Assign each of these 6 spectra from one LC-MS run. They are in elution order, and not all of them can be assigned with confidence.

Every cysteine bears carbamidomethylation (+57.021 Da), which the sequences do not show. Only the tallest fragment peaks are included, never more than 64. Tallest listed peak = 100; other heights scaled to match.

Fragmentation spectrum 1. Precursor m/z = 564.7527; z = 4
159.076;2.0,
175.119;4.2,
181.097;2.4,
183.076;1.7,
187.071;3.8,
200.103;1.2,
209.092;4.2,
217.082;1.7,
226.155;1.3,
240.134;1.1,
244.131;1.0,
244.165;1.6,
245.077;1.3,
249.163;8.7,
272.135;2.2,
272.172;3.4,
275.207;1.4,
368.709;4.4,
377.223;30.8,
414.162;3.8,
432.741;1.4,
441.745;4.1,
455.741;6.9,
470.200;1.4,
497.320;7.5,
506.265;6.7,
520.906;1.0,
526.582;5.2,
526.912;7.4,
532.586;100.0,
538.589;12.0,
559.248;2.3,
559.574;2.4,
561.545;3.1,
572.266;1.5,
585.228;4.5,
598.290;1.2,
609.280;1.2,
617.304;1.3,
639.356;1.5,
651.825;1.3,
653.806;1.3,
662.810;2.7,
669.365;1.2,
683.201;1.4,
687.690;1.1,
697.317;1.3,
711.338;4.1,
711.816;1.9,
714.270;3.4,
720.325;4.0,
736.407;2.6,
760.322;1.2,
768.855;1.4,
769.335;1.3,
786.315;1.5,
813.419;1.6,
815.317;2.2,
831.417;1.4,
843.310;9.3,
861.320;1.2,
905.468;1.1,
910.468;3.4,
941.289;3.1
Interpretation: EPGEEADKPS[+79.9663]PEPGSGDPKPR, probability 90%
Precursor error: +3.3 ppm
Matched intensity: 14%
Backbone bonds with an ion: 7 of 20
Order taken from the database: E1-E5, A6-E12, G14-S15, G16-D17, P18-K19
Peak identities:
y1: 175.119
y2: 272.172
y4: 497.320
y4^2+: 249.163
y6: 669.365
y8: 813.419
y9: 910.468
y9^2+: 455.741
y16^3+: 572.266
y13-H3PO4^2+: 651.825
b2-H2O: 209.092

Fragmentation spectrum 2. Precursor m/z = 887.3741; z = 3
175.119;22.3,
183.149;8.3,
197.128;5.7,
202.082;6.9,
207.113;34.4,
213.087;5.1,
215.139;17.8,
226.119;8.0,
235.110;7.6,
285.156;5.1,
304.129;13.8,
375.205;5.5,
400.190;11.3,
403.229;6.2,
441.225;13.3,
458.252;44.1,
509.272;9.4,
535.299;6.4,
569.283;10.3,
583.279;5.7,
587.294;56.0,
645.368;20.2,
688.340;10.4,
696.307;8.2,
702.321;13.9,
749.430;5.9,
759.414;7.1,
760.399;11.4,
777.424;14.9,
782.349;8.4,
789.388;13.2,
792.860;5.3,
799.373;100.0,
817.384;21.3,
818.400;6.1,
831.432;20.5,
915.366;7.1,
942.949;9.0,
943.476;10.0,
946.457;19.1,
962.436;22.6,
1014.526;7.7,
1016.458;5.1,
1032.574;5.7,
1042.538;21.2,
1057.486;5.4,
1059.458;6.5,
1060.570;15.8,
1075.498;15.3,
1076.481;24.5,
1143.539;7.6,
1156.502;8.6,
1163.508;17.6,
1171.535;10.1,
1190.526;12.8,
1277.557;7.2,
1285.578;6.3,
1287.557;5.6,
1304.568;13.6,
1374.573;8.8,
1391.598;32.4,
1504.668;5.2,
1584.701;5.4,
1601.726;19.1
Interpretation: SFS[+79.9663]VEREPQENNSNYPDEPWR, probability 90%; or S[+79.9663]FSVEREPQENNSNYPDEPWR, probability 10%
The site of the modification is ambiguous.
Precursor error: +1.1 ppm
Matched intensity: 59%
Backbone bonds with an ion: 12 of 20
Order taken from the database: S1-F2, S3-E7, P8-E10, P19-W20
Peak identities (best match):
y1: 175.119
y3: 458.252
y4: 587.294
y5: 702.321
y6: 799.373
y6^2+: 400.190
y7: 962.436
y8: 1076.481
y9: 1163.508
y10: 1277.557
y11: 1391.598
y11^2+: 696.307
b2: 235.110
b7: 915.366
y3-NH3: 441.225
y4-H2O: 569.283
y6-NH3: 782.349
y8-NH3: 1059.458
y11-NH3: 1374.573
b3-H3PO4: 304.129
b6-H3PO4: 688.340
b7-H3PO4: 817.384
b10-H3PO4: 1171.535
b11-H3PO4: 1285.578
a2: 207.113
int. NS: 202.082
int. PD: 213.087
int. PQ: 226.119
Likely co-fragmented peptide: EIGNLLHPSVPISNDEDADNKVER, charge 3, m/z 887.78; its peaks: y3 403.229, y5 645.368, y6 760.399, b7 777.424, y7 831.432, y8 946.457, y9 1075.498, y10 1190.526, y11 1304.568

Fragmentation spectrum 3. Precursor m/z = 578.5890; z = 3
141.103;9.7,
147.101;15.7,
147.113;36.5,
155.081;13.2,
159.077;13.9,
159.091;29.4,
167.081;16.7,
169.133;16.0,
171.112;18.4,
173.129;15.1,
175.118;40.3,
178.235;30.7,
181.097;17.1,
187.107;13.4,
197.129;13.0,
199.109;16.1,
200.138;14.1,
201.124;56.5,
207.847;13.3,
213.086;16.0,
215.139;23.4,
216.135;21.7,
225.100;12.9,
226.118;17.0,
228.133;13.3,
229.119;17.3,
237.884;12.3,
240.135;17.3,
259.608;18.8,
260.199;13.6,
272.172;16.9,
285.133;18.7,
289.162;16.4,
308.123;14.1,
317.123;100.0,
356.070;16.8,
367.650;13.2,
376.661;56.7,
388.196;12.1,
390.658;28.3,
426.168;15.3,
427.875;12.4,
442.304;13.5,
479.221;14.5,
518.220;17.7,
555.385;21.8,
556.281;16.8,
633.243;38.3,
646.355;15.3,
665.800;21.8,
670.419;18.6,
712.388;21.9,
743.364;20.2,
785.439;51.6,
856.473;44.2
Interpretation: HQHDDFADDIS[+79.9663]LLK, probability 99%
Precursor error: -0.4 ppm
Matched intensity: 35%
Backbone bonds with an ion: 6 of 13
Order taken from the database: H1-D4, D8-L12
Peak identities:
y1: 147.113
y2: 260.199
b4: 518.220
b4^2+: 259.608
b5: 633.243
b5^2+: 317.123
b6^2+: 390.658
b7^2+: 426.168
y4-H3PO4: 442.304
y5-H3PO4: 555.385
y6-H3PO4: 670.419
y7-H3PO4: 785.439
y8-H3PO4: 856.473
b5-H2O^2+: 308.123

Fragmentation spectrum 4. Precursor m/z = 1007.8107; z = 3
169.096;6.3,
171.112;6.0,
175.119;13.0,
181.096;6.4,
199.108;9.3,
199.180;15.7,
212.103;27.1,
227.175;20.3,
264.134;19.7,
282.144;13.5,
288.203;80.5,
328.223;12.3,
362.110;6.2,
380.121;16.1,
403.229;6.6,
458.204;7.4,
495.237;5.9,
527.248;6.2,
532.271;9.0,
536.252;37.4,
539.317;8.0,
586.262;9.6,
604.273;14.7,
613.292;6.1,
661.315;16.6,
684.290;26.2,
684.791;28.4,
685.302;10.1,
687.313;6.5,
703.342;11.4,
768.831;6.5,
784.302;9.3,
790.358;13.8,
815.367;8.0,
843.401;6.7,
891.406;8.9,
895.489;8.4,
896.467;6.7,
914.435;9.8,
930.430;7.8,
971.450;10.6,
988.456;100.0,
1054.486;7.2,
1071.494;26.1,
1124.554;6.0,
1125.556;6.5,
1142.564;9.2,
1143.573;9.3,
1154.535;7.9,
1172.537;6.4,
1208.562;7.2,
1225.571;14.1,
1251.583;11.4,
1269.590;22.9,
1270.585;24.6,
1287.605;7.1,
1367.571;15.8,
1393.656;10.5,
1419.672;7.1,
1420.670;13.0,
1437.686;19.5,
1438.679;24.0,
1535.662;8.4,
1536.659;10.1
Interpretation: LLTPNPGYGTQVGTSPAPTT[+79.9663]PTEEEDLR, probability 98%
Precursor error: +2.9 ppm
Matched intensity: 71%
Backbone bonds with an ion: 13 of 27
Order taken from the database: P4-N5, P6-S15, P16-A17, P18-T20
Peak identities:
y1: 175.119
y2: 288.203
y3: 403.229
y4: 532.271
y5: 661.315
y6: 790.358
y7: 891.406
y8: 988.456
y11: 1367.571
y11^2+: 684.290
y13: 1535.662
b2: 227.175
b3: 328.223
b5: 539.317
y9-H3PO4: 1071.494
y9-H3PO4^2+: 536.252
y10-H3PO4: 1172.537
y11-H3PO4: 1269.590
y13-H3PO4: 1437.686
b11-NH3: 1125.556
a2: 199.180
int. PA: 169.096
int. TP-CO: 171.112
int. TP-H2O: 181.096
int. TP: 199.108
int. PN: 212.103
int. PTT[+79.9663]-H2O: 362.110
int. PTT[+79.9663]: 380.121
int. PNPGYG: 586.262
int. PGYGTQ: 604.273
y11^2+ 13C: 684.791
y11-H3PO4 13C: 1270.585
y13-H3PO4 13C: 1438.679
y13 13C: 1536.659

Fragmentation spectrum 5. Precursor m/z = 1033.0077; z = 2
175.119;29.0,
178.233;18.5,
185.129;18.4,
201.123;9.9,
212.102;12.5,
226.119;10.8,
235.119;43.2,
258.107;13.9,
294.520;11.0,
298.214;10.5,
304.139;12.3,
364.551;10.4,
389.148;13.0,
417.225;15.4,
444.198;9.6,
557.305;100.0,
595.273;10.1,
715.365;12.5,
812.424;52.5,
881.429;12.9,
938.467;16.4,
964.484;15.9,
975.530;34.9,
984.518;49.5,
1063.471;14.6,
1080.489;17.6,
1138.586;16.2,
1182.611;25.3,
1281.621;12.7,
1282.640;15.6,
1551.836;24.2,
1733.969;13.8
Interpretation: LAIQEMVSLTS[+79.9663]PSAPPTSR, probability 70%; or LAIQEMVSLT[+79.9663]SPSAPPTSR, probability 15%; or LAIQEMVS[+79.9663]LTSPSAPPTSR, probability 5%
The site of the modification is ambiguous.
Peak identities (best match):
y1: 175.119
y5: 557.305
y7: 715.365
y8: 812.424
y10: 1080.489
b2: 185.129
b3: 298.214
y12-H3PO4: 1182.611
int. QEM: 389.148

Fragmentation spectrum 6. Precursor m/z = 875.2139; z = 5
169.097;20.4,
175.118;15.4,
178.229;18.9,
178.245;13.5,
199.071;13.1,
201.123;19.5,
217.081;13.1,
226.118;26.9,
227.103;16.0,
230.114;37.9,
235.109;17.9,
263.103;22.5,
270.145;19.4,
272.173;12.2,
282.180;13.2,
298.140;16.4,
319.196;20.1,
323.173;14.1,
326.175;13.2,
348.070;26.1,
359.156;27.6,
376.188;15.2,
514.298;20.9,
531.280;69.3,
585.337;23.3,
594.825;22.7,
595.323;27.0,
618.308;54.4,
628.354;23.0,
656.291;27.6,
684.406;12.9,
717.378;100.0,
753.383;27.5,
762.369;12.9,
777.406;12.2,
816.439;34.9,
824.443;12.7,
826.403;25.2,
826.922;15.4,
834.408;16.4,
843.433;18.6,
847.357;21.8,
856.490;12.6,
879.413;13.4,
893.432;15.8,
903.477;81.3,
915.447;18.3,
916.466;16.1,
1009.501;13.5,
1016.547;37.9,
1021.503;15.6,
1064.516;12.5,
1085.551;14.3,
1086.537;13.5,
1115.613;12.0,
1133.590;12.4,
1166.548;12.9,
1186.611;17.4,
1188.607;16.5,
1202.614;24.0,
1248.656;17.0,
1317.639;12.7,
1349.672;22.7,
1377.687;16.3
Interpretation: TQEPAEPQKDELLGFTDQSFS[+79.9663]PEDAESLSVLSVVSPDTAK, probability 45%; or TQEPAEPQKDELLGFTDQS[+79.9663]FSPEDAESLSVLSVVSPDTAK, probability 15%; or TQEPAEPQKDELLGFTDQSFSPEDAES[+79.9663]LSVLSVVSPDTAK, probability 15%; or TQEPAEPQKDELLGFT[+79.9663]DQSFSPEDAESLSVLSVVSPDTAK, probability 10%; or other, probability 15%
The site of the modification is ambiguous.
Peak identities (best match):
y3: 319.196
y5: 531.280
y6: 618.308
y7: 717.378
y8: 816.439
y9: 903.477
y10: 1016.547
y11: 1115.613
b2: 230.114
b3: 359.156
b6: 656.291
b9: 1009.501
y2-NH3: 201.123
y18-NH3^2+: 915.447
int. EPA: 298.140

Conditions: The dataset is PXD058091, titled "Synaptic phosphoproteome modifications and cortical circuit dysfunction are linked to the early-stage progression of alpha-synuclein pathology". Species of origin: Mus musculus. Sample conditions: strain: C57; material: sensorimotor cortex homogenate; treatment: alpha-synuclein preformed fibrils; time: 3 months post-injection; extract: phosphopeptide enrichment (PolyMAC). Enzyme used for proteolysis: trypsin. Precursors were fragmented using HCD; instrument: Orbitrap Fusion Lumos.